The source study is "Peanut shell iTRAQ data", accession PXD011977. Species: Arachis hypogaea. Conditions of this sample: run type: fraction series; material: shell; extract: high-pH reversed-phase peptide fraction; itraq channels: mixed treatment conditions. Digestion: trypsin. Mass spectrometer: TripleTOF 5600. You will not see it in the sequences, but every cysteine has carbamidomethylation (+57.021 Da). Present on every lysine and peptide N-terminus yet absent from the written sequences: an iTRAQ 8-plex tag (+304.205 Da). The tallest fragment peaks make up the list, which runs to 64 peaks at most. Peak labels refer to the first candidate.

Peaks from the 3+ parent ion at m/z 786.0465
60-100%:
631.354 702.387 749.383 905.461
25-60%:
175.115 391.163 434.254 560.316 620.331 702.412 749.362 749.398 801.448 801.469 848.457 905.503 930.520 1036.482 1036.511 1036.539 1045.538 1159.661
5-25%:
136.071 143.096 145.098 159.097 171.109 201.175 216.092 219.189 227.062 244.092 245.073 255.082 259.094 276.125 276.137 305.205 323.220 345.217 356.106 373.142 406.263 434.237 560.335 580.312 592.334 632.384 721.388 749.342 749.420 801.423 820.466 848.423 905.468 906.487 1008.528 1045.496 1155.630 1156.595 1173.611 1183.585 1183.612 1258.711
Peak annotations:
internal FQD: 391.163
a(1): 406.263
b(1): 434.254
y(5): 560.316
a(2): 592.334
b(2): 620.331
y(6): 631.354
y(7): 702.387
a(3): 721.388
b(3): 749.383
y(8): 801.448
b(4): 848.457
b(5): 905.468
b(6): 1036.511
y(10): 1045.538
b(7): 1183.585
What it could be:
* EWEVGMFQDEVAASQGIR, firm
Modified residues: only the fixed ones; Chemical formula: C96[13C]7H158N27[15N]O33S; Calculated mass: 2355.1472 Da; Precursor error: -12.5 ppm; Intensity explained: 39%; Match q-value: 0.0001; Observed mass: 2355.118 Da